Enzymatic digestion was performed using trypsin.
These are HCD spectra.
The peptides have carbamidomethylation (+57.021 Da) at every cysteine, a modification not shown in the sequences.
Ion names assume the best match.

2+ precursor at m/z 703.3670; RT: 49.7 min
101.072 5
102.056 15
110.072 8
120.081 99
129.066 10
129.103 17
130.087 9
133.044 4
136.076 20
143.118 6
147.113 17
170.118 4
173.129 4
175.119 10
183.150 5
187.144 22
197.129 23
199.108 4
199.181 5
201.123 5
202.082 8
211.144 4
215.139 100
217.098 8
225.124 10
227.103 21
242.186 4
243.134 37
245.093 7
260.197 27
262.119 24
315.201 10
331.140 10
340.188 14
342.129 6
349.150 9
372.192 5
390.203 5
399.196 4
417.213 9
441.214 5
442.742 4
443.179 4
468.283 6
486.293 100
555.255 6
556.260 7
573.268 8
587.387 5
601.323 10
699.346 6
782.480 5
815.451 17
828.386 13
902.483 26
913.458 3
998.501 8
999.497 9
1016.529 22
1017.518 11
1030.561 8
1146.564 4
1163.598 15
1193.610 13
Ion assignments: a1 (102.056), immonium F (120.081), y1-H2O (129.103), y1-NH3 (130.087), y1 (147.113), int. SI-CO (173.129), int. PE-CO (199.108), int. SI (201.123), int. NS (202.082), a2 (215.139), b2-H2O (225.124), int. PE (227.103), y2-H2O (242.186), b2 (243.134), y2 (260.197), int. FN (262.119), int. FNS-H2O (331.140), int. PEL (340.188), int. DPE (342.129), int. FNS (349.150), b3-H2O (372.192), b3 (390.203), y8-H2O²⁺ (442.742), int. TDPE (443.179), y4-H2O (468.283), y4 (486.293), b5-H2O (573.268), y5 (601.323), y7 (815.451), y8 (902.483), y9 (1016.529), y10-NH3 (1146.564), y10 (1163.598)
Top candidate: EIFNSITDPELK, probability 99%
Modifications: none | Calculated mass: 1404.7137 Da | Error: +4.1 ppm | Intensity explained: 72% | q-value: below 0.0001 | Measured neutral mass: 1404.719 Da